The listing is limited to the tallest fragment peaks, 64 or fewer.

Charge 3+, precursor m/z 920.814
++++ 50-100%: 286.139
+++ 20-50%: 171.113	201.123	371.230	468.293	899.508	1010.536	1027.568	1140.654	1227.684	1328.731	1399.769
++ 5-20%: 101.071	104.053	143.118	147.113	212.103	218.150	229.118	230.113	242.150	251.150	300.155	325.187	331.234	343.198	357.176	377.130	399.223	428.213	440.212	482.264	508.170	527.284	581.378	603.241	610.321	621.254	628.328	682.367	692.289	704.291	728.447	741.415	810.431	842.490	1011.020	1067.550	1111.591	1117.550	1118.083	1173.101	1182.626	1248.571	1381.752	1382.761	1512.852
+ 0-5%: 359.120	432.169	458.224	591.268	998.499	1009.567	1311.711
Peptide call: VADLQTLSSSDMLATSLQGNFLHLAK
Est. probability: 99%
Not ruled out: none in contention
Calculated monoisotopic mass: 2759.4164 Da
Intensity explained: 85%
Bonds covered: 20 of 25
From protein: Stabilin-2 (STAB2, Q8WWQ8)
Position in protein: 1071-1096
Observed mass: 2759.420 Da
Order taken from the database: V1-A2, S8-M12
Fragment assignments:
147.11 y1 +K
218.15 y2 +A
331.23 y3 +L
468.29 y4 +H
581.38 y5 +L
728.45 y6 +F
842.49 y7 +N
899.51 y8 +G
1027.57 y9 +Q
1140.65 y10 +L
1227.68 y11 +S
1328.73 y12 +T
1399.77 y13 +A
1512.85 y14 +L
171.11 b2 +VA
286.14 b3 +D
399.22 b4 +L
527.28 b5 +Q
628.33 b6 +T
741.42 b7 +L
1248.57 b12
201.12 y2-NH3
1010.54 y9-NH3
1311.71 y12-NH3
1381.75 y13-H2O
1173.10 y22-NH3^2+
610.32 b6-H2O
810.43 b8-H2O
143.12 a2
371.23 a4
212.10 internal QT-H2O
229.12 internal DL
230.11 internal QT
242.15 internal LQ
251.15 internal LH
300.16 internal ADL
325.19 internal LQT-H2O
343.20 internal LQT
357.18 internal DLQ
377.13 internal SSSD
428.21 internal ADLQ
458.22 internal DLQT
101.07 Imm-Q
104.05 Imm-M
1382.76 y13-H2O M+1

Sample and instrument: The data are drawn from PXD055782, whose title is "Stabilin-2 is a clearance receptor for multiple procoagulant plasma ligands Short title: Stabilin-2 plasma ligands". The sample was obtained from Homo sapiens. The proteins had been digested by trypsin. The peptide ions were fragmented by HCD; the mass spectrometer was Q Exactive.